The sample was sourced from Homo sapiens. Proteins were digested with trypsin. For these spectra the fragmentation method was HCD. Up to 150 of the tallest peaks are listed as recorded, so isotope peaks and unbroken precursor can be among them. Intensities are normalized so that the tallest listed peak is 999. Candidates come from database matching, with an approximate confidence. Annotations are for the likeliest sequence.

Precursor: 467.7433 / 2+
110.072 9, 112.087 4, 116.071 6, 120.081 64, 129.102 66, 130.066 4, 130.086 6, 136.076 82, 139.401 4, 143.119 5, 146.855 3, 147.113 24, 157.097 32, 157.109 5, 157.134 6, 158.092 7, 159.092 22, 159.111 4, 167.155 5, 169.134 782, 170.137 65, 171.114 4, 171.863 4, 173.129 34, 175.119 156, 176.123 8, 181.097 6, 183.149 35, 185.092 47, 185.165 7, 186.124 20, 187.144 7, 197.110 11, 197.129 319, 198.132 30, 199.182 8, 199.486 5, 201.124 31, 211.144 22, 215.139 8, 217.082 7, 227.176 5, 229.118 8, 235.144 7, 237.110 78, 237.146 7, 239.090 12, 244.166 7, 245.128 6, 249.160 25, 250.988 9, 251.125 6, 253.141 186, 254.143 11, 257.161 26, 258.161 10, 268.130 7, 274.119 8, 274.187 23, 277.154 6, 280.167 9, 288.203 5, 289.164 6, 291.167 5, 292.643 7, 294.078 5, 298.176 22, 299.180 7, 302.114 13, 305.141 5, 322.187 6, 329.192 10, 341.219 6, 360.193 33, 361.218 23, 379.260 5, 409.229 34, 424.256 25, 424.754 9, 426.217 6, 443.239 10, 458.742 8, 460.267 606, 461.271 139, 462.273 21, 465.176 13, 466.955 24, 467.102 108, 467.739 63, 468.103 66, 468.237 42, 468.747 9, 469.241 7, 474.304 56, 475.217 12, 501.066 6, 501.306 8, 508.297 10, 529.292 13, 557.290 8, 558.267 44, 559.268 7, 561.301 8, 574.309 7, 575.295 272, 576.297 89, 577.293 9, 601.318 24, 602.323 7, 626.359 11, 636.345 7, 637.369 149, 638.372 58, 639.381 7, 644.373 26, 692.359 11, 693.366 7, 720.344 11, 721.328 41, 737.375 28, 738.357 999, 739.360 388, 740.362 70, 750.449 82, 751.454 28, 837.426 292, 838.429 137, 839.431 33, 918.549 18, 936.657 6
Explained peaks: 175.119 y1 +R, 274.187 y2 +V, 460.267 y3 +W, 575.295 y4 +N[+0.9840], 738.357 y5 +Y, 837.426 y6 +V, 197.129 b2 +PV, 360.193 b3 +Y, 475.217 b4 +N[+0.9840], 157.109 y1-H2O, 158.092 y1-NH3, 257.161 y2-NH3, 443.239 y3-NH3, 558.267 y4-NH3, 721.328 y5-NH3, 169.134 a2, 458.742 precursor-H2O²⁺, 274.119 internal-N[+0.9840]W-CO, 302.114 internal-N[+0.9840]W, 465.176 internal-YN[+0.9840]W, 112.087 R-NH3 immonium, 136.076 Y immonium, 159.092 W immonium, 170.137 a2 M+1, 176.123 y1 M+1, 198.132 b2 M+1, 461.271 y3 M+1, 462.273 y3 M+2, 559.268 y4-NH3 M+1, 576.297 y4 M+1, 739.360 y5 M+1, 740.362 y5 M+2, 838.429 y6 M+1, 839.431 y6 M+2
Leading candidate: PVYN[+0.9840]WVR
P(correct): 99%
Chemical formula: C45H63N11O11 | From protein: V-set and immunoglobulin domain-containing protein 2 (VSIG2, Q96IQ7) | Location: 175-181 | Neutral mass: 933.472 Da